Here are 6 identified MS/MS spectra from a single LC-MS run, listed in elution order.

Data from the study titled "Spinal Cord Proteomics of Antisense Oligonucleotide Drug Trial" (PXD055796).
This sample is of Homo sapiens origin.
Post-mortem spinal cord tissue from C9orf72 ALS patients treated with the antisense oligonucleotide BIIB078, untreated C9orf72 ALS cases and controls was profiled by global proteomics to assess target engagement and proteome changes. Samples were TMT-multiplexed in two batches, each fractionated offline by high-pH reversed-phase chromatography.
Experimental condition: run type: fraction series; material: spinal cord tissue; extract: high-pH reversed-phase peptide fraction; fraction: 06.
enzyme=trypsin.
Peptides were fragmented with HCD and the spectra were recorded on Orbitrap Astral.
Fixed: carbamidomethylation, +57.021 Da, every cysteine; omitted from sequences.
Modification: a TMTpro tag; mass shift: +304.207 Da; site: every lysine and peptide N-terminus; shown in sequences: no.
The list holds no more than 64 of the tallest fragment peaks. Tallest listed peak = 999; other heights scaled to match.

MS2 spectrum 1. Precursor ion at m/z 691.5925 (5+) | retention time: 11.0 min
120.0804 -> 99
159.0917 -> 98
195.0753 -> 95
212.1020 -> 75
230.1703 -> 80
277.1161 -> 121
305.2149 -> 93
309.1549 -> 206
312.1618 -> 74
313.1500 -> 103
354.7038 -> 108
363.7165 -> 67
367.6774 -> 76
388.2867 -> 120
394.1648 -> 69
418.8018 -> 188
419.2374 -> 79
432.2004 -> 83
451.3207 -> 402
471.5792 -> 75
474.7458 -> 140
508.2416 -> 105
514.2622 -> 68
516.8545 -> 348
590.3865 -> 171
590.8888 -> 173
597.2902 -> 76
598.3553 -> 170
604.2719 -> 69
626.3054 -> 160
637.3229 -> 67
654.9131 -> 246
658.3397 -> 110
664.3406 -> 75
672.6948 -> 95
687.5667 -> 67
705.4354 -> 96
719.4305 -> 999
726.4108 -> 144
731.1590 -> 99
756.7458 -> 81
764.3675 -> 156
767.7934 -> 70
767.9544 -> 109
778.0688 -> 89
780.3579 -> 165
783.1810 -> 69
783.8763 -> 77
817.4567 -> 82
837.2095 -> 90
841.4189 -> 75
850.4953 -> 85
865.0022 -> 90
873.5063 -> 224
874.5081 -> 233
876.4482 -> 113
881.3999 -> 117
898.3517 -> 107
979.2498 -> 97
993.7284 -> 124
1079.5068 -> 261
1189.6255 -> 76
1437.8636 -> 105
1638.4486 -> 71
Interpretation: VKPVFEEPPNPTNVEISLQQM[Oxidation]K picked at isotope +1
How sure: 90%
Annotation:
120.0804 -> 99 = imm F
159.0917 -> 98 = none
195.0753 -> 95 = none
212.1020 -> 75 = none
230.1703 -> 80 = none
277.1161 -> 121 = none
305.2149 -> 93 = tag ion
309.1549 -> 206 = int PPN
312.1618 -> 74 = none
313.1500 -> 103 = int NPT
354.7038 -> 108 = none
363.7165 -> 67 = y3^2
367.6774 -> 76 = none
388.2867 -> 120 = none
394.1648 -> 69 = none
418.8018 -> 188 = b2^2
419.2374 -> 79 = none
432.2004 -> 83 = none
451.3207 -> 402 = y1
471.5792 -> 75 = none
474.7458 -> 140 = none
508.2416 -> 105 = none
514.2622 -> 68 = none
516.8545 -> 348 = b4^2
590.3865 -> 171 = b5^2
590.8888 -> 173 = b5^2 isotope
597.2902 -> 76 = none
598.3553 -> 170 = y2
604.2719 -> 69 = none
626.3054 -> 160 = none
637.3229 -> 67 = none
654.9131 -> 246 = b6^2
658.3397 -> 110 = none
664.3406 -> 75 = none
672.6948 -> 95 = none
687.5667 -> 67 = none
705.4354 -> 96 = none
719.4305 -> 999 = b7^2
726.4108 -> 144 = y3
731.1590 -> 99 = none
756.7458 -> 81 = none
764.3675 -> 156 = none
767.7934 -> 70 = none
767.9544 -> 109 = b8^2
778.0688 -> 89 = none
780.3579 -> 165 = none
783.1810 -> 69 = none
783.8763 -> 77 = none
817.4567 -> 82 = none
837.2095 -> 90 = none
841.4189 -> 75 = none
850.4953 -> 85 = none
865.0022 -> 90 = b10-17^2
873.5063 -> 224 = b10^2
874.5081 -> 233 = none
876.4482 -> 113 = none
881.3999 -> 117 = none
898.3517 -> 107 = none
979.2498 -> 97 = none
993.7284 -> 124 = none
1079.5068 -> 261 = none
1189.6255 -> 76 = none
1437.8636 -> 105 = b7
1638.4486 -> 71 = none

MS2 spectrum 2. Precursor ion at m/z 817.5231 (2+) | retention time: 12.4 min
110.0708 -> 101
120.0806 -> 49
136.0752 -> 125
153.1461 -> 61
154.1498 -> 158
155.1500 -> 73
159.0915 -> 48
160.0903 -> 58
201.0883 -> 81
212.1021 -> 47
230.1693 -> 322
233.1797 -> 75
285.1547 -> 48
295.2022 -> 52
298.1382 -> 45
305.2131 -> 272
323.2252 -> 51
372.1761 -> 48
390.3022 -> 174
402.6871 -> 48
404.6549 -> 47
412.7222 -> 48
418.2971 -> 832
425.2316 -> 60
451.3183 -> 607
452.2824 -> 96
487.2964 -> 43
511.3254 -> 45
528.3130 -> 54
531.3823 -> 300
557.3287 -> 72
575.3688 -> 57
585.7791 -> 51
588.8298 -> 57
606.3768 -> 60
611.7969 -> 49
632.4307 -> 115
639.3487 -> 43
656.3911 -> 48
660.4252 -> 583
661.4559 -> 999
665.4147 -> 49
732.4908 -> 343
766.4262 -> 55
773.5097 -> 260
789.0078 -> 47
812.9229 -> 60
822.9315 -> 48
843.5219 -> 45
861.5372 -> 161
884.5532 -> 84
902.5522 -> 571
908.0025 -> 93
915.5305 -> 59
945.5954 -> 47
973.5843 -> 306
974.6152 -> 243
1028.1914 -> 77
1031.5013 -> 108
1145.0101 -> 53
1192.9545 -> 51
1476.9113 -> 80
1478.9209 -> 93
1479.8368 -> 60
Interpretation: LLELEAPLK
How sure: 99%
Annotation:
110.0708 -> 101 = none
120.0806 -> 49 = none
136.0752 -> 125 = none
153.1461 -> 61 = none
154.1498 -> 158 = none
155.1500 -> 73 = none
159.0915 -> 48 = none
160.0903 -> 58 = none
201.0883 -> 81 = int EA
212.1021 -> 47 = none
230.1693 -> 322 = none
233.1797 -> 75 = none
285.1547 -> 48 = none
295.2022 -> 52 = none
298.1382 -> 45 = int EAP
305.2131 -> 272 = tag ion
323.2252 -> 51 = none
372.1761 -> 48 = int ELE
390.3022 -> 174 = a1
402.6871 -> 48 = none
404.6549 -> 47 = none
412.7222 -> 48 = none
418.2971 -> 832 = b1
425.2316 -> 60 = none
451.3183 -> 607 = y1
452.2824 -> 96 = none
487.2964 -> 43 = none
511.3254 -> 45 = none
528.3130 -> 54 = none
531.3823 -> 300 = b2
557.3287 -> 72 = none
575.3688 -> 57 = none
585.7791 -> 51 = none
588.8298 -> 57 = none
606.3768 -> 60 = none
611.7969 -> 49 = none
632.4307 -> 115 = a3
639.3487 -> 43 = none
656.3911 -> 48 = none
660.4252 -> 583 = b3
661.4559 -> 999 = y3
665.4147 -> 49 = none
732.4908 -> 343 = y4
766.4262 -> 55 = none
773.5097 -> 260 = b4
789.0078 -> 47 = none
812.9229 -> 60 = none
822.9315 -> 48 = none
843.5219 -> 45 = y5-18
861.5372 -> 161 = y5
884.5532 -> 84 = none
902.5522 -> 571 = b5
908.0025 -> 93 = none
915.5305 -> 59 = none
945.5954 -> 47 = a6
973.5843 -> 306 = b6
974.6152 -> 243 = y6
1028.1914 -> 77 = none
1031.5013 -> 108 = none
1145.0101 -> 53 = none
1192.9545 -> 51 = none
1476.9113 -> 80 = none
1478.9209 -> 93 = none
1479.8368 -> 60 = none

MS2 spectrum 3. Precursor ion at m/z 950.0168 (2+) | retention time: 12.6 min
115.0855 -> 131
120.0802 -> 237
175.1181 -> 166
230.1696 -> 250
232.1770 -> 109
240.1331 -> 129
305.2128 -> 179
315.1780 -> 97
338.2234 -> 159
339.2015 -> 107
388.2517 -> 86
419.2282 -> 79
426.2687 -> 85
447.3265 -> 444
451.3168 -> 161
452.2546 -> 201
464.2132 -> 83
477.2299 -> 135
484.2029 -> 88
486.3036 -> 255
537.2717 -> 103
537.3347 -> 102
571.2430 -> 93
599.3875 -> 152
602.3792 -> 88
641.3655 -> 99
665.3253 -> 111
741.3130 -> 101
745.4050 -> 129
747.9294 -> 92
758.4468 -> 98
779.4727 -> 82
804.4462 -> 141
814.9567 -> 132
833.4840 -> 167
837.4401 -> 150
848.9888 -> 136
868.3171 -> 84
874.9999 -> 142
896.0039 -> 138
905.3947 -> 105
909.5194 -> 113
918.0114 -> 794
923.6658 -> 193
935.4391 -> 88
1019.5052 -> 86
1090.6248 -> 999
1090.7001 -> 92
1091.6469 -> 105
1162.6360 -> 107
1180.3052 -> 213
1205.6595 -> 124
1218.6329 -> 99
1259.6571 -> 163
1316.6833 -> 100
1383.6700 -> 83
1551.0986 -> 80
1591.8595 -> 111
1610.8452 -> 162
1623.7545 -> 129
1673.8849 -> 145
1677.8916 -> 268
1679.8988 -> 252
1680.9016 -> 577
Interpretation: M[Oxidation]IEN[Deamidated]GSLSFLPTLR
How sure: 90%
Annotation:
115.0855 -> 131 = none
120.0802 -> 237 = imm F
175.1181 -> 166 = y1
230.1696 -> 250 = none
232.1770 -> 109 = none
240.1331 -> 129 = none
305.2128 -> 179 = tag ion
315.1780 -> 97 = none
338.2234 -> 159 = none
339.2015 -> 107 = none
388.2517 -> 86 = none
419.2282 -> 79 = none
426.2687 -> 85 = none
447.3265 -> 444 = none
451.3168 -> 161 = none
452.2546 -> 201 = b1
464.2132 -> 83 = none
477.2299 -> 135 = none
484.2029 -> 88 = none
486.3036 -> 255 = y4
537.2717 -> 103 = none
537.3347 -> 102 = a2
571.2430 -> 93 = none
599.3875 -> 152 = y5
602.3792 -> 88 = none
641.3655 -> 99 = none
665.3253 -> 111 = none
741.3130 -> 101 = none
745.4050 -> 129 = b4-64
747.9294 -> 92 = none
758.4468 -> 98 = none
779.4727 -> 82 = none
804.4462 -> 141 = none
814.9567 -> 132 = none
833.4840 -> 167 = y7
837.4401 -> 150 = none
848.9888 -> 136 = none
868.3171 -> 84 = none
874.9999 -> 142 = none
896.0039 -> 138 = none
905.3947 -> 105 = none
909.5194 -> 113 = none
918.0114 -> 794 = parent-64^2
923.6658 -> 193 = none
935.4391 -> 88 = b6-18
1019.5052 -> 86 = none
1090.6248 -> 999 = y10
1090.7001 -> 92 = none
1091.6469 -> 105 = none
1162.6360 -> 107 = none
1180.3052 -> 213 = none
1205.6595 -> 124 = y11
1218.6329 -> 99 = none
1259.6571 -> 163 = none
1316.6833 -> 100 = y12-18
1383.6700 -> 83 = none
1551.0986 -> 80 = none
1591.8595 -> 111 = none
1610.8452 -> 162 = none
1623.7545 -> 129 = none
1673.8849 -> 145 = none
1677.8916 -> 268 = none
1679.8988 -> 252 = none
1680.9016 -> 577 = none

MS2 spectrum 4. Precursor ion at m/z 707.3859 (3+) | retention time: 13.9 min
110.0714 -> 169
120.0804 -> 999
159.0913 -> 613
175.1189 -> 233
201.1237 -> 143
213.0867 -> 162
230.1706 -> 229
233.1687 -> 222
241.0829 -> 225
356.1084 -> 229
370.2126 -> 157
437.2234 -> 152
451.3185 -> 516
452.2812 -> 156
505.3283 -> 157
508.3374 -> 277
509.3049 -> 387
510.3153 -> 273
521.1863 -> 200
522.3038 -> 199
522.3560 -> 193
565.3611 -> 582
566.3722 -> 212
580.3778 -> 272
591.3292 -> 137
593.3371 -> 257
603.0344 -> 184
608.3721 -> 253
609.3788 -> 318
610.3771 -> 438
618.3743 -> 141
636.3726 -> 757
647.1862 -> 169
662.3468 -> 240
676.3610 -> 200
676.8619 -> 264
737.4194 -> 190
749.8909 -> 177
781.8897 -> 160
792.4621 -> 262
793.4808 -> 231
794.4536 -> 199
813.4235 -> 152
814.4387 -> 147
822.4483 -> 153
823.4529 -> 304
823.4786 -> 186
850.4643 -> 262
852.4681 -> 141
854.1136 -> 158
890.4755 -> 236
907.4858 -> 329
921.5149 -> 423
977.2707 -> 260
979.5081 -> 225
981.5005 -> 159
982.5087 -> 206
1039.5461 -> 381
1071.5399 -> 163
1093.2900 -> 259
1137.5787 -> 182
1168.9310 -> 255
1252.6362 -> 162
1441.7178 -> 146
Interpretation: VTMWVFEEDIGGK picked at isotope +1
How sure: 99%
Annotation:
110.0714 -> 169 = none
120.0804 -> 999 = imm F
159.0913 -> 613 = imm W
175.1189 -> 233 = none
201.1237 -> 143 = none
213.0867 -> 162 = none
230.1706 -> 229 = none
233.1687 -> 222 = none
241.0829 -> 225 = none
356.1084 -> 229 = none
370.2126 -> 157 = none
437.2234 -> 152 = none
451.3185 -> 516 = y1
452.2812 -> 156 = none
505.3283 -> 157 = b2
508.3374 -> 277 = y2
509.3049 -> 387 = none
510.3153 -> 273 = none
521.1863 -> 200 = int FEED
522.3038 -> 199 = none
522.3560 -> 193 = none
565.3611 -> 582 = y3
566.3722 -> 212 = none
580.3778 -> 272 = none
591.3292 -> 137 = none
593.3371 -> 257 = none
603.0344 -> 184 = none
608.3721 -> 253 = a3
609.3788 -> 318 = a3 isotope
610.3771 -> 438 = none
618.3743 -> 141 = none
636.3726 -> 757 = b3
647.1862 -> 169 = none
662.3468 -> 240 = none
676.3610 -> 200 = none
676.8619 -> 264 = none
737.4194 -> 190 = none
749.8909 -> 177 = none
781.8897 -> 160 = none
792.4621 -> 262 = none
793.4808 -> 231 = none
794.4536 -> 199 = a4
813.4235 -> 152 = none
814.4387 -> 147 = none
822.4483 -> 153 = b4
823.4529 -> 304 = b4 isotope
823.4786 -> 186 = none
850.4643 -> 262 = none
852.4681 -> 141 = none
854.1136 -> 158 = none
890.4755 -> 236 = none
907.4858 -> 329 = none
921.5149 -> 423 = b5
977.2707 -> 260 = none
979.5081 -> 225 = none
981.5005 -> 159 = none
982.5087 -> 206 = none
1039.5461 -> 381 = none
1071.5399 -> 163 = none
1093.2900 -> 259 = none
1137.5787 -> 182 = none
1168.9310 -> 255 = none
1252.6362 -> 162 = none
1441.7178 -> 146 = none

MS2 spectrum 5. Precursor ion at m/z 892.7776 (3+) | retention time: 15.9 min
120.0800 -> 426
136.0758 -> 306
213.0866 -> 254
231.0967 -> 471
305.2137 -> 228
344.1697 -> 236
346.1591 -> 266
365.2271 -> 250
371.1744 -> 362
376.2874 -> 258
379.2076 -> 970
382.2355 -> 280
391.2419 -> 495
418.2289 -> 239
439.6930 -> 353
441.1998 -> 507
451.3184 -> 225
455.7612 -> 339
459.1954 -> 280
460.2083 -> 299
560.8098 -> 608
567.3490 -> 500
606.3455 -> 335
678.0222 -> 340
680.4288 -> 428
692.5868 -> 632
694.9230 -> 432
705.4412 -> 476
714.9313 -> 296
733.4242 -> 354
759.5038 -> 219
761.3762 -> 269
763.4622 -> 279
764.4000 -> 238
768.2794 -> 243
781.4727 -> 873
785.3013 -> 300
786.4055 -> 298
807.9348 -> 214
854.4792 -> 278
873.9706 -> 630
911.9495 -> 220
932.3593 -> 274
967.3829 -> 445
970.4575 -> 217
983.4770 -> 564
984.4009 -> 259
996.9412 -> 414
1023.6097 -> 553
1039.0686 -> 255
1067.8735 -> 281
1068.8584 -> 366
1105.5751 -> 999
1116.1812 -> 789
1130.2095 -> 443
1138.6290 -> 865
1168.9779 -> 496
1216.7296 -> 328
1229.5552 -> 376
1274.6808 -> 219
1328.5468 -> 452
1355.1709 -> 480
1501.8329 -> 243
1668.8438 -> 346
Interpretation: VYITEIDPICALQACMDGFR
How sure: 90%
Annotation:
120.0800 -> 426 = imm F
136.0758 -> 306 = imm Y
213.0866 -> 254 = none
231.0967 -> 471 = none
305.2137 -> 228 = tag ion
344.1697 -> 236 = none
346.1591 -> 266 = none
365.2271 -> 250 = none
371.1744 -> 362 = int PIC
376.2874 -> 258 = a1
379.2076 -> 970 = y3
382.2355 -> 280 = none
391.2419 -> 495 = none
418.2289 -> 239 = none
439.6930 -> 353 = none
441.1998 -> 507 = none
451.3184 -> 225 = none
455.7612 -> 339 = none
459.1954 -> 280 = none
460.2083 -> 299 = none
560.8098 -> 608 = none
567.3490 -> 500 = b2
606.3455 -> 335 = none
678.0222 -> 340 = none
680.4288 -> 428 = b3
692.5868 -> 632 = none
694.9230 -> 432 = none
705.4412 -> 476 = none
714.9313 -> 296 = none
733.4242 -> 354 = none
759.5038 -> 219 = none
761.3762 -> 269 = none
763.4622 -> 279 = b4-18
764.4000 -> 238 = none
768.2794 -> 243 = y6-17
781.4727 -> 873 = b4
785.3013 -> 300 = y6
786.4055 -> 298 = none
807.9348 -> 214 = none
854.4792 -> 278 = none
873.9706 -> 630 = none
911.9495 -> 220 = none
932.3593 -> 274 = none
967.3829 -> 445 = y8-17
970.4575 -> 217 = none
983.4770 -> 564 = none
984.4009 -> 259 = y8
996.9412 -> 414 = none
1023.6097 -> 553 = b6
1039.0686 -> 255 = none
1067.8735 -> 281 = none
1068.8584 -> 366 = none
1105.5751 -> 999 = none
1116.1812 -> 789 = none
1130.2095 -> 443 = none
1138.6290 -> 865 = b7
1168.9779 -> 496 = none
1216.7296 -> 328 = none
1229.5552 -> 376 = none
1274.6808 -> 219 = none
1328.5468 -> 452 = y11
1355.1709 -> 480 = none
1501.8329 -> 243 = none
1668.8438 -> 346 = none

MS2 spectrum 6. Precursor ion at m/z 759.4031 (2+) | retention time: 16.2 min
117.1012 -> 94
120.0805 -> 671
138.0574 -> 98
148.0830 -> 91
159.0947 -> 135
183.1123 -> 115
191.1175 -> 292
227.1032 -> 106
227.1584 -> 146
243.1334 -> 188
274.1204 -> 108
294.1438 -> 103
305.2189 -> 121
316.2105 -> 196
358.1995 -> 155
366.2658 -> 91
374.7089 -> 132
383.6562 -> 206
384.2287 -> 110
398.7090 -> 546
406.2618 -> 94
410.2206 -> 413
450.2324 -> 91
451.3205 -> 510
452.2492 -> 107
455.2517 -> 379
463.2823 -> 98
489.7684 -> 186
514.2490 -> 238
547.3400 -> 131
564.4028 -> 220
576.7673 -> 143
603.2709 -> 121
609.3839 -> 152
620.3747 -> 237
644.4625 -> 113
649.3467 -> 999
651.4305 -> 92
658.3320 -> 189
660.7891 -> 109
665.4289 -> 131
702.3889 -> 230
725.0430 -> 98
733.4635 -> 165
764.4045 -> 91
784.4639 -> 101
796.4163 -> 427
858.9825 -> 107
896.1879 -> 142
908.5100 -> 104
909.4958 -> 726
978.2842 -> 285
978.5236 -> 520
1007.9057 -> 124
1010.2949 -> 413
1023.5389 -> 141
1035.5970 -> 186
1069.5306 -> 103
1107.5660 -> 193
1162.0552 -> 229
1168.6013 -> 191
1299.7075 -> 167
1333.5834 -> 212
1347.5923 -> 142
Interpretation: TGEGFLCVFAI
How sure: 99%
Annotation:
117.1012 -> 94 = none
120.0805 -> 671 = imm F
138.0574 -> 98 = none
148.0830 -> 91 = none
159.0947 -> 135 = none
183.1123 -> 115 = none
191.1175 -> 292 = none
227.1032 -> 106 = none
227.1584 -> 146 = none
243.1334 -> 188 = none
274.1204 -> 108 = none
294.1438 -> 103 = none
305.2189 -> 121 = none
316.2105 -> 196 = none
358.1995 -> 155 = none
366.2658 -> 91 = none
374.7089 -> 132 = none
383.6562 -> 206 = none
384.2287 -> 110 = none
398.7090 -> 546 = none
406.2618 -> 94 = b1
410.2206 -> 413 = none
450.2324 -> 91 = none
451.3205 -> 510 = none
452.2492 -> 107 = none
455.2517 -> 379 = none
463.2823 -> 98 = b2
489.7684 -> 186 = none
514.2490 -> 238 = none
547.3400 -> 131 = none
564.4028 -> 220 = none
576.7673 -> 143 = none
603.2709 -> 121 = none
609.3839 -> 152 = none
620.3747 -> 237 = none
644.4625 -> 113 = none
649.3467 -> 999 = b4
651.4305 -> 92 = none
658.3320 -> 189 = none
660.7891 -> 109 = none
665.4289 -> 131 = none
702.3889 -> 230 = none
725.0430 -> 98 = none
733.4635 -> 165 = none
764.4045 -> 91 = none
784.4639 -> 101 = none
796.4163 -> 427 = b5
858.9825 -> 107 = none
896.1879 -> 142 = none
908.5100 -> 104 = none
909.4958 -> 726 = b6
978.2842 -> 285 = none
978.5236 -> 520 = none
1007.9057 -> 124 = none
1010.2949 -> 413 = none
1023.5389 -> 141 = none
1035.5970 -> 186 = none
1069.5306 -> 103 = b7
1107.5660 -> 193 = none
1162.0552 -> 229 = none
1168.6013 -> 191 = b8
1299.7075 -> 167 = none
1333.5834 -> 212 = none
1347.5923 -> 142 = none